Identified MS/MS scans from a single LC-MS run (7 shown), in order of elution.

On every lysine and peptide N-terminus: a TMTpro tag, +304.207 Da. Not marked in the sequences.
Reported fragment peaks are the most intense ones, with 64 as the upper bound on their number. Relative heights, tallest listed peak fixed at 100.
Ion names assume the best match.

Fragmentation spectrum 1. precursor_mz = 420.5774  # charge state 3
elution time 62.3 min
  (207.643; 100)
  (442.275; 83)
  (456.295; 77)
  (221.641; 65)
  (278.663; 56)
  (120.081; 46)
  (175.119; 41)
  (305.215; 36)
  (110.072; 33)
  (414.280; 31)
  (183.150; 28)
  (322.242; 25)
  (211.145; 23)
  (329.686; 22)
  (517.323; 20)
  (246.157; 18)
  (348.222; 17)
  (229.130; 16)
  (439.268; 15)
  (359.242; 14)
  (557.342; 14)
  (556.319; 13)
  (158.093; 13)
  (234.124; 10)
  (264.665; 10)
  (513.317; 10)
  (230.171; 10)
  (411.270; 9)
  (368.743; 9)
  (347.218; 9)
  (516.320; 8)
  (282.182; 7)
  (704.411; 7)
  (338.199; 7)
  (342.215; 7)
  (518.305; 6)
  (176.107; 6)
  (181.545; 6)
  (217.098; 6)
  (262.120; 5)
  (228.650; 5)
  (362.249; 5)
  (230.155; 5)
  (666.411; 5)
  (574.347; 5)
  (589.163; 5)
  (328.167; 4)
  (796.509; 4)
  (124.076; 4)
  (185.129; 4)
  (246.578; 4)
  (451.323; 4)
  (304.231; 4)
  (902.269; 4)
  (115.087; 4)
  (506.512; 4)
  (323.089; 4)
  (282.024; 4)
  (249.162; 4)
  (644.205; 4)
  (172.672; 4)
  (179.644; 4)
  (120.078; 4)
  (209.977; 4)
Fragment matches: 110.072: imm H | 120.081: imm F | 158.093: y1-NH3 | 175.119: y1 | 183.150: internal PL-CO | 185.129: internal LA | 211.145: internal PL | 221.641: b1^2 | 228.650: y4^2 | 229.130: y2-NH3 | 234.124: internal NF-CO | 246.157: y2 | 262.120: internal NF | 278.663: b2^2 | 282.182: internal PLA | 305.215: whole tag | 342.215: y3-NH3 | 359.242: y3 | 414.280: a1 | 439.268: y4-NH3 | 442.275: b1 | 456.295: y4 | 556.319: b2 | 557.342: y5 | 704.411: y6
Suggested sequence: HNFTPLAR
Estimated confidence: 99%

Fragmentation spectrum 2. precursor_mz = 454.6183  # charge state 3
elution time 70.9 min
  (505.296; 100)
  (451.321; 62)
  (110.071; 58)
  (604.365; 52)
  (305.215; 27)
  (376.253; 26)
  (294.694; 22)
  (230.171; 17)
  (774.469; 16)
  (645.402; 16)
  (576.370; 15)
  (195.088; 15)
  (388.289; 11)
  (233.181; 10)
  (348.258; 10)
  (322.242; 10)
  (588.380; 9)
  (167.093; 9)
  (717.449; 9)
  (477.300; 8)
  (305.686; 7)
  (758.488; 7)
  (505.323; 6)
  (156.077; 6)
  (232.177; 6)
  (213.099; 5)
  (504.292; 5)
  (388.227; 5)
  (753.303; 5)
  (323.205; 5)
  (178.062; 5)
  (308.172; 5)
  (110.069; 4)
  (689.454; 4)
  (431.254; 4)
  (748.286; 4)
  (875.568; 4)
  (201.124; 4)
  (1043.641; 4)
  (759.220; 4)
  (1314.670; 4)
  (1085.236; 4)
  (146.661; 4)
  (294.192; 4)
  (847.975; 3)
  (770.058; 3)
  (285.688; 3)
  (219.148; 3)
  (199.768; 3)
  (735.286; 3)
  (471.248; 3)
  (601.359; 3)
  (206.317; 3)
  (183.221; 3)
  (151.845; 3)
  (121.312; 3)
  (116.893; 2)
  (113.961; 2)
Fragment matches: 110.071: imm H | 167.093: internal GH-CO | 195.088: internal GH | 294.694: y2^2 | 305.215: whole tag | 308.172: internal LGH | 323.205: y3^2 | 348.258: a1 | 376.253: b1 | 451.321: y1 | 477.300: a2 | 505.296: b2 | 576.370: a3 | 588.380: y2 | 604.365: b3 | 645.402: y3 | 689.454: a4 | 717.449: b4 | 758.488: y4 | 774.469: b5
Suggested sequence: AEVLGHK
Estimated confidence: 99%

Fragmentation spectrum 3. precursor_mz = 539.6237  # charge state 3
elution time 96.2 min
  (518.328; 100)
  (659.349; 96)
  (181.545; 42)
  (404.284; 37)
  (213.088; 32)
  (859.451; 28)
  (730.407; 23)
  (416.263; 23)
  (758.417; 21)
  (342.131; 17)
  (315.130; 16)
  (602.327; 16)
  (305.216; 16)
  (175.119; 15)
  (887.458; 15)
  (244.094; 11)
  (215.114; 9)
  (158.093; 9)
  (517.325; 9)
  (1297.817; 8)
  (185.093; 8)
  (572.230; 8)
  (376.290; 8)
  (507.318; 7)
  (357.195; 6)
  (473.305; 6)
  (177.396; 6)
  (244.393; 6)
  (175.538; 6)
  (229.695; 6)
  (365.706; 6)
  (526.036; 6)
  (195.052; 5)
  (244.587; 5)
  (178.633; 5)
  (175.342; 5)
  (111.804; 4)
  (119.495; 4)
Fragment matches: 158.093: y1-NH3 | 175.119: y1 | 185.093: internal PD-CO | 213.088: internal PD | 215.114: y2-NH3 | 244.094: internal GGE | 305.216: whole tag | 315.130: internal GGEA | 342.131: internal PDE | 376.290: a1 | 404.284: b1 | 416.263: y4 | 518.328: b2 | 602.327: y6 | 659.349: y7 | 730.407: b4 | 758.417: y8 | 859.451: b5 | 887.458: y9
Suggested sequence: VNPDEVGGEALGR
Estimated confidence: 99%

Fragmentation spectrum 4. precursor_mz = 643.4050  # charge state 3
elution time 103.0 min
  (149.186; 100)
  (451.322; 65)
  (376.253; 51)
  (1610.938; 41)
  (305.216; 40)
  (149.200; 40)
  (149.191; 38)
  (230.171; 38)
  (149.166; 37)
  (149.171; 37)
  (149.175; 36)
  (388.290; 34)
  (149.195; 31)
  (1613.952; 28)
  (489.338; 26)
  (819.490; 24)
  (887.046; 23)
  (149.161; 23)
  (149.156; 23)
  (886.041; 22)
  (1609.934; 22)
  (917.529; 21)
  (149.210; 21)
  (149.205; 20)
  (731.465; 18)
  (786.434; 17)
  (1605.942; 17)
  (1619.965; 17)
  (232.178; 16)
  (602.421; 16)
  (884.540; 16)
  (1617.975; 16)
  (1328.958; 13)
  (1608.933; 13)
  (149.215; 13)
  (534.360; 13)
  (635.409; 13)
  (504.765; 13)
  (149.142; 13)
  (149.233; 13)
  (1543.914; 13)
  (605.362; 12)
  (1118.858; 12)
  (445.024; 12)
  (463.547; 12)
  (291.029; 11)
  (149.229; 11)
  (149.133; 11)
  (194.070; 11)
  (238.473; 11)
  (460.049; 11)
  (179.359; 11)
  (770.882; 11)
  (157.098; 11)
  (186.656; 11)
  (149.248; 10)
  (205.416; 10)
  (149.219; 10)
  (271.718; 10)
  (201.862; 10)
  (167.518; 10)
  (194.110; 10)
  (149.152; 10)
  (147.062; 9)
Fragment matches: 305.216: whole tag | 376.253: b1 | 451.322: y1 | 489.338: b2 | 602.421: b3 | 731.465: b4 | 917.529: b6
Suggested sequence: ALLEADKQK
Estimated confidence: 90%

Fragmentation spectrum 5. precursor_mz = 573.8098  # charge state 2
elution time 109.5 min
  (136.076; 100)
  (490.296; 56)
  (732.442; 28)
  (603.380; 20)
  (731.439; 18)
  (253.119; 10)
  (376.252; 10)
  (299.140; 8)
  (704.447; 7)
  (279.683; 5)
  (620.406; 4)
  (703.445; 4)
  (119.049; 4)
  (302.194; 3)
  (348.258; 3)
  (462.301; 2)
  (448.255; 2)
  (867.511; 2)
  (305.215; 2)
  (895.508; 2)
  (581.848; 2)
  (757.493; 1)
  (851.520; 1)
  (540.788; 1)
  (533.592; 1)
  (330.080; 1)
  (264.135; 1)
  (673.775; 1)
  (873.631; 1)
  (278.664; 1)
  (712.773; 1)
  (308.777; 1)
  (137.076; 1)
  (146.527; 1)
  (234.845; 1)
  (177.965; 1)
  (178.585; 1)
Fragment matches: 136.076: imm Y | 253.119: y2 | 305.215: whole tag | 348.258: a1 | 376.252: b1 | 462.301: a2 | 490.296: b2 | 603.380: b3 | 703.445: a4 | 731.439: b4
Suggested sequence: ANLQYYA
Estimated confidence: 90%

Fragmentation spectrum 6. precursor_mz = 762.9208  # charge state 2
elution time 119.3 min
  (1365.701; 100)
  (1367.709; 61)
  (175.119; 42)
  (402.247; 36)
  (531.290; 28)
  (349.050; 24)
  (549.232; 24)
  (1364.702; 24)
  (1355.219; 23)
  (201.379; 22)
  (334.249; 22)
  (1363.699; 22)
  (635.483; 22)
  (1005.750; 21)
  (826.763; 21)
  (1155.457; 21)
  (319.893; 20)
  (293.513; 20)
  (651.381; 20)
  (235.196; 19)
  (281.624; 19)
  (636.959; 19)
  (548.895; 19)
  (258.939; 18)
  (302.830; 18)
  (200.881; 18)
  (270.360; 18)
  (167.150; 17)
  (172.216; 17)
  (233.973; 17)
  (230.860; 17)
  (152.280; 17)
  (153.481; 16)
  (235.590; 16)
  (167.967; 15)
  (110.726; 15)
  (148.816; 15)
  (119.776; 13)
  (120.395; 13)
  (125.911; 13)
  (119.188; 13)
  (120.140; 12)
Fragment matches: 175.119: y1 | 402.247: y3 | 531.290: y4 | 651.381: b3
Suggested sequence: AFQLTEENIR
Estimated confidence: 90%

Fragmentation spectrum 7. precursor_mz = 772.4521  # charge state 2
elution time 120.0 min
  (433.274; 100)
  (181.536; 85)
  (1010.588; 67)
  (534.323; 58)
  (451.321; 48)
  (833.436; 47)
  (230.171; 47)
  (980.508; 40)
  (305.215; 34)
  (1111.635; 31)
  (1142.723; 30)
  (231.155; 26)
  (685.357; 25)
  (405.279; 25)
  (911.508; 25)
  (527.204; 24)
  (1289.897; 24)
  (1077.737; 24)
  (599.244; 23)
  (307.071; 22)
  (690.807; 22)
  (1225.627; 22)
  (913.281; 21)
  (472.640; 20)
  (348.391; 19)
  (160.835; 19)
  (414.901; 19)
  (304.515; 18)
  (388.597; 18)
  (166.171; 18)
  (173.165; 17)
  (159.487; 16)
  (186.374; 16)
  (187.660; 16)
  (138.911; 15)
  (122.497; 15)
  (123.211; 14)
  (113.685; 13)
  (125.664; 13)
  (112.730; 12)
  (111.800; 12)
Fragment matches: 305.215: whole tag | 405.279: a1 | 433.274: b1 | 451.321: y1 | 534.323: b2 | 833.436: b5 | 980.508: b6 | 1010.588: y6 | 1111.635: y7
Suggested sequence: QTPSDFLK
Estimated confidence: 98%

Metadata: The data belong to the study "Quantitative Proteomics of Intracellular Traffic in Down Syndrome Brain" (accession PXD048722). Species of origin: Mus musculus. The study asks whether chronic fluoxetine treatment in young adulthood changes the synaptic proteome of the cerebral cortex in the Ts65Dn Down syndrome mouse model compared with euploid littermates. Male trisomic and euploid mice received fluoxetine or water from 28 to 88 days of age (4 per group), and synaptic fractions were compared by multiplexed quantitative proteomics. Cortex synaptic (Triton-insoluble) fraction; urea/thiourea extraction, barocycler trypsin digestion, TMTpro 16plex labelling, high-pH reversed-phase fractionation with concatenation; nanoLC C18 on Orbitrap Eclipse with FAIMS (CV -45/-60/-75), HCD MS2. Experimental condition: strain: Ts65Dn x B6C3F1 offspring; material: cerebral cortex synaptic fraction; extract: Triton-insoluble synaptic fraction. Proteolysis: trypsin.